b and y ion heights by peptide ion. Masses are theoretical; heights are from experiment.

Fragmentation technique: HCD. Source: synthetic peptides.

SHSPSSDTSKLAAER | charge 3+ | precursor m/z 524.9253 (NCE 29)
175.119 = 8 <y1>
225.098 = 74 <b2>
304.162 = 1 <y2>
312.130 = 26 <b3>
344.211 = 5 <y6^2+>
375.199 = 7 <y3>
387.727 = 2 <y7^2+>
438.251 = 14 <y8^2+>
446.236 = 26 <y4>
495.764 = 1 <y9^2+>
539.280 = 5 <y10^2+>
559.320 = 30 <y5>
564.270 = 1 <b11^2+>
582.796 = 9 <y11^2+>
631.323 = 78 <y12^2+>
674.839 = 100 <y13^2+>
687.415 = 6 <y6>
698.274 = 8 <b7>
774.447 = 6 <y7>
799.322 = 3 <b8>
875.495 = 5 <y8>
886.354 = 4 <b9>
990.521 = 2 <y9>
1014.449 = 1 <b10>
1077.553 = 4 <y10>
1164.585 = 4 <y11>

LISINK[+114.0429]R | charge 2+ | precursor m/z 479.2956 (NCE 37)
175.119 = 11 <y1>
227.175 = 6 <b2>
314.207 = 1 <b3>
417.257 = 3 <y2>
531.300 = 14 <y3>
644.384 = 8 <y4>
731.416 = 100 <y5>
844.500 = 11 <y6>

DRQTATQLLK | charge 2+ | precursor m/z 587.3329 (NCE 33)
147.113 = 57 <y1>
260.197 = 37 <y2>
272.135 = 6 <b2>
286.643 = 2 <b5^2+>
337.167 = 10 <b6^2+>
373.281 = 11 <y3>
400.194 = 2 <b3>
401.196 = 15 <b7^2+>
457.738 = 10 <b8^2+>
501.242 = 5 <b4>
501.340 = 3 <y4>
514.280 = 1 <b9^2+>
529.819 = 35 <y9^2+>
572.279 = 24 <b5>
602.387 = 4 <y5>
673.326 = 20 <b6>
673.424 = 2 <y6>
774.472 = 3 <y7>
801.385 = 100 <b7>
902.531 = 3 <y8>
914.469 = 78 <b8>
1027.553 = 32 <b9>

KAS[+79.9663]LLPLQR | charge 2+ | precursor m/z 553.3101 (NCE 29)
175.119 = 18 <y1>
200.139 = 36 <b2>
257.161 = 3 <y4^2+>
303.178 = 4 <y2>
367.138 = 4 <b3>
513.314 = 100 <y4>
593.306 = 11 <b5>
626.398 = 35 <y5>
739.482 = 34 <y6>
803.443 = 3 <b7>
906.481 = 13 <y7>
977.518 = 6 <y8>

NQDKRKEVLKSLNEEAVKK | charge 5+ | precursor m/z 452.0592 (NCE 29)
147.113 = 56 <y1>
187.642 = 6 <y3^2+>
223.160 = 38 <y4^2+>
243.109 = 19 <b2>
275.208 = 50 <y2>
287.682 = 12 <y5^2+>
339.857 = 6 <y9^3+>
352.203 = 6 <y6^2+>
358.136 = 31 <b3>
374.276 = 50 <y3>
409.224 = 38 <y7^2+>
413.910 = 19 <b10^3+>
442.921 = 6 <b11^3+>
445.313 = 100 <y4>
465.766 = 25 <y8^2+>
480.616 = 6 <b12^3+>
509.282 = 44 <y9^2+>
518.630 = 12 <b13^3+>
556.315 = 81 <b9^2+>
561.644 = 44 <b14^3+>
573.330 = 12 <y10^2+>
574.356 = 31 <y5>
604.659 = 19 <b15^3+>
620.362 = 31 <b10^2+>
628.338 = 12 <b16^3+>
703.398 = 19 <y6>
720.420 = 6 <b12^2+>
817.441 = 12 <y7>

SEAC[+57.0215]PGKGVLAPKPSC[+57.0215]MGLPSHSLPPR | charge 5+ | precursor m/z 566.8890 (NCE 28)
175.119 = 10 <y1>
217.082 = 100 <b2>
272.172 = 4 <y2>
288.119 = 21 <b3>
353.703 = 20 <y6^2+>
354.201 = 7 <y10^3+>
369.224 = 43 <y3>
397.219 = 2 <y7^2+>
443.708 = 3 <b9^2+>
445.746 = 67 <y8^2+>
448.150 = 10 <b4>
482.309 = 16 <y4>
500.250 = 5 <b10^2+>
502.288 = 2 <y9^2+>
512.587 = 25 <y14^3+>
530.799 = 11 <y10^2+>
555.285 = 9 <y15^3+>
569.341 = 42 <y5>
587.636 = 48 <y16^3+>
596.319 = 9 <y11^2+>
611.315 = 23 <y17^3+>
648.342 = 2 <b13^2+>
649.010 = 35 <y18^3+>
676.334 = 11 <y12^2+>
701.040 = 17 <y20^3+>
706.399 = 11 <y6>
719.850 = 8 <y13^2+>
762.745 = 5 <y22^3+>
768.377 = 80 <y14^2+>
787.340 = 15 <b8>
793.432 = 10 <y7>
795.096 = 63 <y23^3+>
832.424 = 5 <y15^2+>
880.950 = 16 <y16^2+>
886.409 = 13 <b9>
890.484 = 43 <y8>
914.431 = 5 <b18^2+>
916.469 = 5 <y17^2+>
973.011 = 3 <y18^2+>
1060.590 = 3 <y10>

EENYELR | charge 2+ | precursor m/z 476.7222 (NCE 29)
175.119 = 46 <y1>
259.092 = 8 <b2>
288.203 = 100 <y2>
290.658 = 2 <y4^2+>
417.246 = 84 <y3>
580.309 = 53 <y4>
694.352 = 80 <y5>
823.394 = 10 <y6>

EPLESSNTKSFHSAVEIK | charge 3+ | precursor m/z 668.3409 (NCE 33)
147.113 = 58 <y1>
227.103 = 3 <b2>
260.197 = 76 <y2>
340.187 = 4 <b3>
389.239 = 17 <y3>
392.222 = 14 <y7^2+>
488.308 = 12 <y4>
559.345 = 10 <y5>
573.319 = 17 <y10^2+>
623.843 = 13 <y11^2+>
646.377 = 42 <y6>
680.865 = 21 <y12^2+>
724.381 = 38 <y13^2+>
758.357 = 6 <b14^2+>
767.897 = 100 <y14^2+>
783.436 = 30 <y7>
832.418 = 51 <y15^2+>
888.960 = 36 <y16^2+>
930.504 = 11 <y8>
1017.536 = 41 <y9>
1145.631 = 11 <y10>
1246.679 = 4 <y11>

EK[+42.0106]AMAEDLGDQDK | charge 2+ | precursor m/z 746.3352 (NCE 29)
147.113 = 8 <y1>
262.140 = 4 <y2>
300.155 = 33 <b2>
371.193 = 36 <b3>
390.198 = 11 <y3>
505.225 = 3 <y4>
562.247 = 31 <y5>
675.331 = 28 <y6>
681.814 = 3 <y12^2+>
790.358 = 35 <y7>
919.400 = 42 <y8>
990.437 = 91 <y9>
1121.478 = 64 <y10>
1192.515 = 100 <y11>

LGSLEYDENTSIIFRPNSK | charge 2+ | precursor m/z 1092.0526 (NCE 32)
171.113 = 21 <b2>
234.145 = 9 <y2>
258.145 = 76 <b3>
445.241 = 67 <y4>
500.271 = 16 <b5>
601.342 = 48 <y5>
663.335 = 10 <b6>
748.410 = 67 <y6>
778.362 = 8 <b7>
842.420 = 19 <y14^2+>
861.494 = 100 <y7>
906.942 = 9 <y15^2+>
907.404 = 12 <b8>
974.578 = 27 <y8>
1035.510 = 17 <y18^2+>
1061.610 = 52 <y9>
1162.658 = 53 <y10>
1276.701 = 67 <y11>
1405.743 = 63 <y12>
1520.770 = 88 <y13>
1683.834 = 73 <y14>
1812.876 = 24 <y15>

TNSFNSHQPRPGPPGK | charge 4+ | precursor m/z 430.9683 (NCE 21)
147.113 = 2 <y1>
216.098 = 12 <b2>
303.130 = 1 <b3>
386.544 = 1 <y11^3+>
403.238 = 7 <y8^2+>
424.558 = 11 <y12^3+>
467.267 = 4 <y9^2+>
473.581 = 12 <y13^3+>
502.592 = 100 <y14^3+>
535.796 = 2 <y10^2+>
540.606 = 29 <y15^3+>
579.312 = 3 <y11^2+>
636.334 = 8 <y12^2+>
709.868 = 3 <y13^2+>

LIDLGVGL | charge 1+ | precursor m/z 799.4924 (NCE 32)
132.102 = 1 <y1>
189.123 = 12 <y2>
227.175 = 21 <b2>
288.192 = 5 <y3>
342.202 = 100 <b3>
345.213 = 6 <y4>
455.286 = 5 <b4>
458.297 = 7 <y5>
512.308 = 24 <b5>
573.324 = 1 <y6>
611.376 = 8 <b6>
668.398 = 5 <b7>

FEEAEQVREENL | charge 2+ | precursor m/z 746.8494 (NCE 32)
132.102 = 7 <y1>
246.145 = 10 <y2>
277.118 = 100 <b2>
406.161 = 34 <b3>
477.198 = 10 <b4>
606.241 = 4 <b5>
660.331 = 38 <y5>
759.400 = 27 <y6>
887.458 = 37 <y7>
1016.501 = 41 <y8>
1087.538 = 49 <y9>
1216.580 = 51 <y10>
1345.623 = 6 <y11>

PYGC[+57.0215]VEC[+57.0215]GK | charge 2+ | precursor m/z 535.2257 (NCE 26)
147.113 = 2 <y1>
204.134 = 4 <y2>
261.123 = 26 <b2>
318.145 = 6 <b3>
364.165 = 12 <y3>
478.175 = 5 <b4>
486.699 = 6 <y8^2+>
493.208 = 9 <y4>
577.244 = 3 <b5>
592.276 = 8 <y5>
706.286 = 4 <b6>
752.307 = 9 <y6>
809.328 = 100 <y7>
866.317 = 2 <b7>
972.391 = 49 <y8>